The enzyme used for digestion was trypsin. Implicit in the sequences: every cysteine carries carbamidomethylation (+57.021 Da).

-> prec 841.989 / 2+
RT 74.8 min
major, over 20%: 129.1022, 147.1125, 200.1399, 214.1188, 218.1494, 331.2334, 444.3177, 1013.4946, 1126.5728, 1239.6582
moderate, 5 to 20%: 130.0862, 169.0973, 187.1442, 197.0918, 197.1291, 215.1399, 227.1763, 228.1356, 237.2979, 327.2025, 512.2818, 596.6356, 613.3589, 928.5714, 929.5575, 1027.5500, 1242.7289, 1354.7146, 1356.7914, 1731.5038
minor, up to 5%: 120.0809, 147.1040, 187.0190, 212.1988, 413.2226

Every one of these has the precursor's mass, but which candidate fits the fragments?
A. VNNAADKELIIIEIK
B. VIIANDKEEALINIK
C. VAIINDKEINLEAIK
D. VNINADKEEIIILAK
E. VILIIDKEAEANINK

It is D, VNINADKEEIIILAK. Matched fragment ions of the b and y series: 2 for A, 1 for B, 2 for C, 12 for D and 1 for E.

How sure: 99%
Ion assignments:
y1-H2O 129.1022
b2 214.1188
y2 218.1494
y1 147.1125
b10 1126.5728
y3 331.2334
b11 1239.6582
y4 444.3177
b9 1013.4946
y2-H2O 200.1399
y1-NH3 130.0862
b2-NH3 197.0918
y11 1242.7289
b3 327.2025
y11-NH3^2+ 613.3589
b5 512.2818
y8 928.5714
internal-NI 228.1356
internal-II 227.1763